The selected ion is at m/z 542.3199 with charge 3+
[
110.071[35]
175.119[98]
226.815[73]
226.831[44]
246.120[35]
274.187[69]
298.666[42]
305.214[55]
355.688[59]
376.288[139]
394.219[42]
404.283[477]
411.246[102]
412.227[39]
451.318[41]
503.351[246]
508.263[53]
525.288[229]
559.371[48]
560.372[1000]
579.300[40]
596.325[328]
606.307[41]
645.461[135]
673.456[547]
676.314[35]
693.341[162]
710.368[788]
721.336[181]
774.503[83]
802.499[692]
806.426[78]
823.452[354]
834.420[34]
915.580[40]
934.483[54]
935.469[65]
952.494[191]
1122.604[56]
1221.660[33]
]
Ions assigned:
560.372 b3
710.368 y6
802.499 b5
673.456 b4
404.283 b1
823.452 y7
596.325 y5
503.351 b2
525.288 y4
952.494 y8
693.341 y6-NH3
376.288 a1
645.461 a4
411.246 y3
175.119 y1
774.503 a5
806.426 y7-NH3
274.187 y2
935.469 y8-NH3
355.688 y6^2
1122.604 y10
305.214 intact tag
934.483 y8-H2O
508.263 y4-NH3
394.219 y3-NH3
298.666 y5^2
579.300 y5-NH3
915.580 b6
412.227 y7^2
110.071 H immonium
1221.660 y11
Best hit: (tmtpro)-VVGLEINANHVR
ID confidence: 0.99
Modifications: a TMTpro tag on the N-terminus
Molecular formula: C65[13C]7H122N20[15N]2O20
Monoisotopic mass: 1623.9381 Da
Neutral mass: 1623.938 Da

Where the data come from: The proteins underwent trypsin digestion. The measurements were made on Orbitrap Fusion Lumos.